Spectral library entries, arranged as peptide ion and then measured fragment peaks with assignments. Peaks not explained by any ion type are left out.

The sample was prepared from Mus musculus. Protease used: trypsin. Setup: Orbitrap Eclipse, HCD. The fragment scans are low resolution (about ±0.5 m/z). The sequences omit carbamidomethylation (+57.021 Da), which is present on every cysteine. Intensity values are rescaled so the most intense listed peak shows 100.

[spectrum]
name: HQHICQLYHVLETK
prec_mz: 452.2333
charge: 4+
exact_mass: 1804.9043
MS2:
248.12 | 43 (y2)
249.11 | 44 (b2-NH3)
402.67 | 95 (b6 2+)
406.71 | 100 (b9 3+)
445.53 | 30 (y7 2+)
459.35 | 58 (b7 2+)
490.26 | 46 (y4)
540.79 | 48 (b8 2+)
589.17 | 37 (y5)
609.35 | 37 (b9 2+)
659.09 | 37 (b10 2+)
676.36 | 60 (b5)
Confidence: 99%

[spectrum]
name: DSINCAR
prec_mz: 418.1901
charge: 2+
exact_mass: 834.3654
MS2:
203.10 | 10 (b2)
228.16 | 3 (y2-H2O)
246.13 | 6 (y2)
298.14 | 5 (b3-H2O)
406.16 | 18 (y3)
503.19 | 13 (y4-NH3)
520.31 | 100 (y4)
633.38 | 37 (y5)
720.42 | 2 (y6)
Confidence: 99%